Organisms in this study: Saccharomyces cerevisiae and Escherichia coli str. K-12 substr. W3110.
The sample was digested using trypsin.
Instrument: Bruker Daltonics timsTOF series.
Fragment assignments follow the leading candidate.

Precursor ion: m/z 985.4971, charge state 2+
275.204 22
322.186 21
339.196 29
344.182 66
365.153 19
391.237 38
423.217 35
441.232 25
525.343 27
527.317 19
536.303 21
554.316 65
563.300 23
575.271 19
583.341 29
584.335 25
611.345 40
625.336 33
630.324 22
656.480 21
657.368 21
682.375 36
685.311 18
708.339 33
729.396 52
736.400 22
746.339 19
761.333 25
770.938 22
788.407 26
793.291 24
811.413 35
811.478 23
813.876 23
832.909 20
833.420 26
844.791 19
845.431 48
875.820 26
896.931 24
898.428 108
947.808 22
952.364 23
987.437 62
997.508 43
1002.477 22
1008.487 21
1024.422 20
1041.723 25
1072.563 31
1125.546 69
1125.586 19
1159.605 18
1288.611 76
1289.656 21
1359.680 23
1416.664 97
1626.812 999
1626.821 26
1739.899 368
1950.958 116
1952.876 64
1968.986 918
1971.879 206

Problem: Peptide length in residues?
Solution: 18 amino acid residues.

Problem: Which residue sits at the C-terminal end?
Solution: It is lysine (K).

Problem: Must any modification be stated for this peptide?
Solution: No reportable modification.

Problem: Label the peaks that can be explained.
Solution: 1739.899 y16, 898.428 y8, 1416.664 y13, 1288.611 y11, 1125.546 y10, 344.182 b3, 554.316 b5, 845.431 b8, 997.508 y9, 611.345 b6, 391.237 y3, 682.375 b7, 423.217 b4-H2O, 811.413 y7, 625.336 y5, 1072.563 b10, 583.341 a6, 1626.821 y15, 441.232 b4, 1359.680 y12, 630.324 internal-PIGAYQ, 536.303 b5-H2O, 1159.605 b11

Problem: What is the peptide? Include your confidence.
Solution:
* TELPIGAYQVSGEYAMIK	high, 99%